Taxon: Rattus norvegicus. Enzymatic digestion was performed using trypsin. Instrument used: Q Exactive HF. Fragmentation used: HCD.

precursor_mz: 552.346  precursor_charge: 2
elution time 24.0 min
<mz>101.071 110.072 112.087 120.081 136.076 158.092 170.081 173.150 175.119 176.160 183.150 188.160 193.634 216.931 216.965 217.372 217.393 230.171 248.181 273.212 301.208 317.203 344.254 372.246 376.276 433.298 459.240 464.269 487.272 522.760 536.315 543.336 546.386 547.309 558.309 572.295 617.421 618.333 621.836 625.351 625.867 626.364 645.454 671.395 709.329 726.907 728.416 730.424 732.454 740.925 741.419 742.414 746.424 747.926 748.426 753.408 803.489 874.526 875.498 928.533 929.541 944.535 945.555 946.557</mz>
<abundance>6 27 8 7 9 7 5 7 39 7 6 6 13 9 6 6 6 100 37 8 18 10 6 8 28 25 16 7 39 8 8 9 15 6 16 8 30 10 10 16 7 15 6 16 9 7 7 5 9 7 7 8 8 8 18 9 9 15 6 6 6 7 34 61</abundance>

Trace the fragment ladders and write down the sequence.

For precursor m/z 552.346 and charge 2+: neutral mass 1102.677 Da.

y series from the C-terminal end, starting value H2O + H+ (19.018):
y1 376.276: +357.258 = K(+229.16)
y2 433.298: +57.022 = G
y3 546.386: +113.088 = L/I
y4 617.421: +71.035 = A
y5 732.454: +115.033 = D
y6 803.489: +71.035 = A
Beyond the last y ion, up to the whole peptide (MH+): 300.20 = A with the terminal +229.16

b series, N-terminal residue first, counted from a proton (1.007):
b1 301.208: +300.201 = A with the terminal +229.16
b2 372.246: +71.038 = A
b3 487.272: +115.026 = D
b4 558.309: +71.037 = A
b5 671.395: +113.086 = L/I
b6 728.416: +57.021 = G
Taking water and the last b ion from MH+ leaves 357.26 = K(+229.16)

So the match is (+229.16)-AADALGK(+229.16), and its mass works out to 1102.675 Da. These steps cannot tell L from I.

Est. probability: 0.99
Annotation:
230.171: whole tag
273.212: a1
301.208: b1
344.254: a2
372.246: b2
376.276: y1
433.298: y2
487.272: b3
543.336: precursor-18(2+)
546.386: y3
558.309: b4
617.421: y4
671.395: b5
728.416: b6
732.454: y5
803.489: y6